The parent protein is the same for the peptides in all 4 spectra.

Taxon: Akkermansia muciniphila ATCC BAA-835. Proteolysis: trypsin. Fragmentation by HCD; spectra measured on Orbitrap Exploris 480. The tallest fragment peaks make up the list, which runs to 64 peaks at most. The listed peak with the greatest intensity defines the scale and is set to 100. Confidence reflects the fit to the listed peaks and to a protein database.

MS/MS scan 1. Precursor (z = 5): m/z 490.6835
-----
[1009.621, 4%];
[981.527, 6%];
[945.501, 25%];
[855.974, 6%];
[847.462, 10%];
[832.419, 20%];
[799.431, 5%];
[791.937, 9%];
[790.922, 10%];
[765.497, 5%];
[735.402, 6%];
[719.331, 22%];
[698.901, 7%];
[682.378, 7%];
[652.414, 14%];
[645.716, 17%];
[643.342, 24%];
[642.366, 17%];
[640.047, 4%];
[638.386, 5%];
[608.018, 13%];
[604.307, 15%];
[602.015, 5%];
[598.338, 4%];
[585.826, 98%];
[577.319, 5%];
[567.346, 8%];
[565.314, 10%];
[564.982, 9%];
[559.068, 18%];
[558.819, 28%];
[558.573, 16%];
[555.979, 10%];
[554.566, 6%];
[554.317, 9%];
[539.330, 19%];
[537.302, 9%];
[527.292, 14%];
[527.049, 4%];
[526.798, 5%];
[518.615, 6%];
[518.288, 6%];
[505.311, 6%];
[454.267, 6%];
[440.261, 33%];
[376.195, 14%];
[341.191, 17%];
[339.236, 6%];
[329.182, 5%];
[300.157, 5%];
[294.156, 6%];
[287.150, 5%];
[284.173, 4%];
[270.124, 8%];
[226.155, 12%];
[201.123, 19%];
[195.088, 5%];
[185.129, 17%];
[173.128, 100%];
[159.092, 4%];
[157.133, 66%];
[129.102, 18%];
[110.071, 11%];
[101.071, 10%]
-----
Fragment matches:
y2	284.173
y3	341.191
y4	440.261
y5	539.330
y6	652.414
y7	765.497
y9	1009.621
y9 2+	505.311
y16 3+	608.018
y17 3+	645.716
b2	201.123
b3	329.182
y1-H2O	129.102
a2	173.128
int. VGH	294.156
immonium Q	101.071
immonium H	110.071
immonium W	159.092
Peptide call: SIQWLGNRDKNKPFLLVVGHK [near certain, 99%]
Probable second peptide in the scan: AIDPKLIDDLNSR/3 at m/z 490.60, with b2 185.129, b3 300.157, y3 376.195, y5 604.307, b6 638.386, y6 719.331, y7 832.419, y8 945.501, b9 981.527

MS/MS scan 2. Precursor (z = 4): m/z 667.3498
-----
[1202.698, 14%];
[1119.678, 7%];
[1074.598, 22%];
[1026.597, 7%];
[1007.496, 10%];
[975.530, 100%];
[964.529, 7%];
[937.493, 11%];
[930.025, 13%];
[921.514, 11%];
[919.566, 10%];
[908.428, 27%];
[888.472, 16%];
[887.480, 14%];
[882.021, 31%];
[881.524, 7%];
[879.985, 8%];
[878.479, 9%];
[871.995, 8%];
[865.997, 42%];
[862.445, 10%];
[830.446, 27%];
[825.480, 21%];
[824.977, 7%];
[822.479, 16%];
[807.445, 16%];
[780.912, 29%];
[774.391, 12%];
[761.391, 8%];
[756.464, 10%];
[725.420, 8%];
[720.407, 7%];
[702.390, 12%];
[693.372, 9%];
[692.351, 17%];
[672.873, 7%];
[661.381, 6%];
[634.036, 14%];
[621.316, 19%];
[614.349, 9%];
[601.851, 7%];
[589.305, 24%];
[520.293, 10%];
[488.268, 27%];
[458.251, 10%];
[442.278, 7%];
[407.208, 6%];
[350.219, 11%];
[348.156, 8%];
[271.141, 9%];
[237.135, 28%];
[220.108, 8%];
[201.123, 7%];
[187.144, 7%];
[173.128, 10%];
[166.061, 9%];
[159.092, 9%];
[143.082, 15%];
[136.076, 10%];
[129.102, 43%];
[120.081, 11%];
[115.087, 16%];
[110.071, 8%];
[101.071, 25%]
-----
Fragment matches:
y5	589.305
y6	702.390
y7	888.472
y11 2+	672.873
y13 2+	780.912
y14 2+	830.446
y15 2+	879.985
y16 2+	937.493
b4	458.251
b5	621.316
b6	692.351
b8	908.428
b9	1007.496
y1-H2O	129.102
immonium Q	101.071
immonium F	120.081
immonium Y	136.076
immonium W	159.092
Peptide call: RFPGYATDVVTDKSIQWLGNRDK [near certain, 99%]
Probable second peptide in the scan: AAQSGTIAVKVPASSLLMTR/3 at m/z 667.71, with b2 143.082, b3 271.141, y3 407.208, y4 520.293, y6 720.407, y7 807.445, y8 878.479, y9 975.530, b11 1026.597, y10 1074.598, y11 1202.698

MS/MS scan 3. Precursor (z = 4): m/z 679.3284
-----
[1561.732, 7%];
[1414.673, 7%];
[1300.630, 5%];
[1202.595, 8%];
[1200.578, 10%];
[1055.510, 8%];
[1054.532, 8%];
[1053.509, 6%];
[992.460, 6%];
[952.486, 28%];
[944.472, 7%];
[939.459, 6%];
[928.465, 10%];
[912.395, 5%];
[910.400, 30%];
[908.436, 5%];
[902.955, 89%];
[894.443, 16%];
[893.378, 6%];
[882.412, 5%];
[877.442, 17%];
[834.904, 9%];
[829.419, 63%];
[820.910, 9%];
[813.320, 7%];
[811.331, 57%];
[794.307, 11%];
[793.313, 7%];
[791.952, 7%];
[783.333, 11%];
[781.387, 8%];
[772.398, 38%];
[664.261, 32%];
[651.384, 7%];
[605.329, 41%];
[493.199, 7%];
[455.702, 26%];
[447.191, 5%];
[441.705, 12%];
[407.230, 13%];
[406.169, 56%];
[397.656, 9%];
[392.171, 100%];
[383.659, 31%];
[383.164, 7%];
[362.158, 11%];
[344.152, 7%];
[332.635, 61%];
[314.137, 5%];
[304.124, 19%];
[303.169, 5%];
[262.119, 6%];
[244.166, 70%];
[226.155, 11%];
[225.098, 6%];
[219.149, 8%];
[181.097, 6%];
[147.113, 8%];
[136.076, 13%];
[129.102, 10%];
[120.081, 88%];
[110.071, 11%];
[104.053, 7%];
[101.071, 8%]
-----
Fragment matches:
y1	147.113
y2	244.166
y3	407.230
y5	605.329
y5 2+	303.169
y8	877.442
y9	992.460
y11	1202.595
y14 2+	772.398
y15 2+	829.419
y16 2+	902.955
y17 2+	952.486
y19 2+	1054.532
b2	225.098
b3	362.158
b4	493.199
b5 2+	304.124
b6	664.261
b6 2+	332.635
b7	811.331
b7 2+	406.169
b8	910.400
b8 2+	455.702
y1-H2O	129.102
y2-H2O	226.155
y15-NH3 2+	820.910
y16-NH3 2+	894.443
b7-H2O	793.313
b7-NH3	794.307
b7-NH3 2+	397.656
b8-NH3	893.378
b8-NH3 2+	447.191
a7	783.333
int. FN	262.119
immonium Q	101.071
immonium M	104.053
immonium H	110.071
immonium F	120.081
immonium Y	136.076
Peptide call: HSHMNGFVFNGQRPLDGSQPTYPK [near certain, 99%]

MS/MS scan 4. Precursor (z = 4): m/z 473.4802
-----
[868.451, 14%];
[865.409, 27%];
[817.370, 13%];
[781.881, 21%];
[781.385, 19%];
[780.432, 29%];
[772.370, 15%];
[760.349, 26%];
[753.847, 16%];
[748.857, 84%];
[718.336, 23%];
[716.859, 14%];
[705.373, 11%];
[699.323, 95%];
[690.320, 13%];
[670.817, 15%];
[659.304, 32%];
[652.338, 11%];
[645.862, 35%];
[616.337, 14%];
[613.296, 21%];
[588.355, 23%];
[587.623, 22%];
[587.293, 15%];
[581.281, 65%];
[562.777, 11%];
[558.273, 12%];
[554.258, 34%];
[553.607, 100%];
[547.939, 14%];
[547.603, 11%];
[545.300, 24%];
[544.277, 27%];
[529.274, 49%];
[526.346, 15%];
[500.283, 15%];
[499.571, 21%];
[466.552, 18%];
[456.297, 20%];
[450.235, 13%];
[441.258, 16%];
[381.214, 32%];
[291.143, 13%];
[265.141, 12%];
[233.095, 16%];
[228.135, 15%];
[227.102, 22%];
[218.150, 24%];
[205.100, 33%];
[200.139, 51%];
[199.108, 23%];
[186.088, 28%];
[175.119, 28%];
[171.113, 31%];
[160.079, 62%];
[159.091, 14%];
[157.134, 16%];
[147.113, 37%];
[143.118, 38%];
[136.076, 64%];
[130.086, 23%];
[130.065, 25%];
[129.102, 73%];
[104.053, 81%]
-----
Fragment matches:
y1	147.113
y2	218.150
y3	381.214
y4	544.277
y5	659.304
y6	760.349
y10 2+	652.338
y11 2+	716.859
y12 2+	781.385
y13 3+	553.607
y14 3+	587.293
b2	233.095
y1-H2O	129.102
y1-NH3	130.086
y2-H2O	200.139
y12-H2O 2+	772.370
a2	205.100
immonium M	104.053
immonium Y	136.076
immonium W	159.091
y14 3+ iso1	587.623
y12 2+ iso1	781.881
Peptide call: MTPEEKKTWTDYYAK [near certain, 99%]

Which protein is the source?
Sulfatase (Amuc_1074, B2UR15).

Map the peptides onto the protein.
HSHMNGFVFNGQRPLDGSQPTYPK (93-116), RFPGYATDVVTDKSIQWLGNRDK (170-192), SIQWLGNRDKNKPFLLVVGHK (183-203), MTPEEKKTWTDYYAK (288-302).

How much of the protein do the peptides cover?
They cover 73 of 552 residues (13%).